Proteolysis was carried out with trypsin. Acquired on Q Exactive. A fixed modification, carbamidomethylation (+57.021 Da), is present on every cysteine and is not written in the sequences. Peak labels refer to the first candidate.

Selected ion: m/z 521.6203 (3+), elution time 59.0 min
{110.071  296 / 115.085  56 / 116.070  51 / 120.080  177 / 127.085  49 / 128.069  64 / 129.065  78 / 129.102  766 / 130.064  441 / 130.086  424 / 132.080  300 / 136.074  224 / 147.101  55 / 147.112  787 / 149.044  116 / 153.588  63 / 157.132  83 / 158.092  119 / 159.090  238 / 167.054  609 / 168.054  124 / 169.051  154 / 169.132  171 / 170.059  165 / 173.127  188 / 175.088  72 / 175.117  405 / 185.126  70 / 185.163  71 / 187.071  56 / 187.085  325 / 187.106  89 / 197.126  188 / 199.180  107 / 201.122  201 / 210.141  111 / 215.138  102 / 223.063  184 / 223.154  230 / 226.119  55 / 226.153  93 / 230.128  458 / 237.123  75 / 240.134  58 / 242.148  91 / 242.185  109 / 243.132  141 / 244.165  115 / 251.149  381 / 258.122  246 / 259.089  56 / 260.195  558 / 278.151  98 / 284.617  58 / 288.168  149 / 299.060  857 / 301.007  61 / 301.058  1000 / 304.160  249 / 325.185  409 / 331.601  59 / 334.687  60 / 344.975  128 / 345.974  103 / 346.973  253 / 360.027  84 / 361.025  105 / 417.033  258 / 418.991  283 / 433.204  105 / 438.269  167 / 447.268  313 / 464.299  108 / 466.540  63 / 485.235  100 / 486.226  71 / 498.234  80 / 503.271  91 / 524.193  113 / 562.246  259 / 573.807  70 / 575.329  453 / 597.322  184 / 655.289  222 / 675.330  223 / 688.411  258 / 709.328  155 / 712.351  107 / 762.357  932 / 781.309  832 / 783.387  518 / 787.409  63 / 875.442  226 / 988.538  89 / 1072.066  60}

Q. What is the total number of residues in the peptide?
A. A total of 13 residues.

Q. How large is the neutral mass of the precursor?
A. (m/z − 1.00728) × 3 = 1561.839 Da.

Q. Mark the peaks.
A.
| m/z | ion |
|---|---|
| 110.071 | imm. H |
| 158.092 | y1-NH3 |
| 175.117 | y1 |
| 223.154 | a2 |
| 251.149 | b2 |
| 288.168 | b5(2+) |
| 304.160 | y2 |
| 325.185 | internal PVQ |
| 433.204 | y3 |
| 438.269 | internal IPVQ |
| 447.268 | b4 |
| 562.246 | y4 |
| 575.329 | b5 |
| 675.330 | y5 |
| 688.411 | b6 |
| 762.357 | y6 |
| 875.442 | y7 |
| 988.538 | y8 |

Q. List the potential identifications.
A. HIPVQIISLEEER (confident, 99%)

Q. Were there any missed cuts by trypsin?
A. None were missed.